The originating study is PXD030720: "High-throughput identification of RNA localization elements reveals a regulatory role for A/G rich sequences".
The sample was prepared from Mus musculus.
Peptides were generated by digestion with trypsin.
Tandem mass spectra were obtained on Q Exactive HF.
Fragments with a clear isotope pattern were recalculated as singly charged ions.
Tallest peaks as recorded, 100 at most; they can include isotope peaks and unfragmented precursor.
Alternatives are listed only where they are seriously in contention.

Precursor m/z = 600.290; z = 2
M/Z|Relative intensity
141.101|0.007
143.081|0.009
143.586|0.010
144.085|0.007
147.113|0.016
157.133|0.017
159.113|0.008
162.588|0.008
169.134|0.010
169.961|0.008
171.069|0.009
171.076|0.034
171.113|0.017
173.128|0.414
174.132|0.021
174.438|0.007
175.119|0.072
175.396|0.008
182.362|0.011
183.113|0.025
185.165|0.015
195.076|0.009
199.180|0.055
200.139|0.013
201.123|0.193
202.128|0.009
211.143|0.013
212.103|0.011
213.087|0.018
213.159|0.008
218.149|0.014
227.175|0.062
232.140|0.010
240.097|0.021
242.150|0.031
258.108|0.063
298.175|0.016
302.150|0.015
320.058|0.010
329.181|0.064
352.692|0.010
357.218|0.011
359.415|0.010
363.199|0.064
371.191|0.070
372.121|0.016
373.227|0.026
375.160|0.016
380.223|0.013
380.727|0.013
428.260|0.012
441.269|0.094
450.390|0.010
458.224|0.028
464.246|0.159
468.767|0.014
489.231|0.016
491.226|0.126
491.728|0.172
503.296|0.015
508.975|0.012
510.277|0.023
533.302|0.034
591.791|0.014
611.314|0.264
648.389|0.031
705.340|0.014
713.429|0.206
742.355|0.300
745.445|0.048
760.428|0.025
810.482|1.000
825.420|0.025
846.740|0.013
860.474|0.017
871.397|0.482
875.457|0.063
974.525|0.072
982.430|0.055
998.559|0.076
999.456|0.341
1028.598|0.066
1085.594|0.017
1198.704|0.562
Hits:
1. SLQEMFTSTR	near certain
Modifications: none
Calculated mass: 1198.5652 Da
Explained intensity: 46%
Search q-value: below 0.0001
Observed mass: 1198.565 Da
Order not fixed by the main ion series: S1-L2, S8-T9
Peak annotations: a2 at 173.13, a2 iso1 at 174.13, y1 at 175.12, b2-H2O at 183.11, b2 at 201.12, b2 iso1 at 202.13, internal-QE-H2O at 240.10, internal-LQ at 242.15, internal-QE at 258.11, b3 at 329.18, y3 at 363.20, internal-LQE at 371.19, b4 at 458.22, y4 at 464.25, y8-H2O++ at 491.23, y5 at 611.31, y6 at 742.36, y7 at 871.40, y8-NH3 at 982.43, y8 at 999.46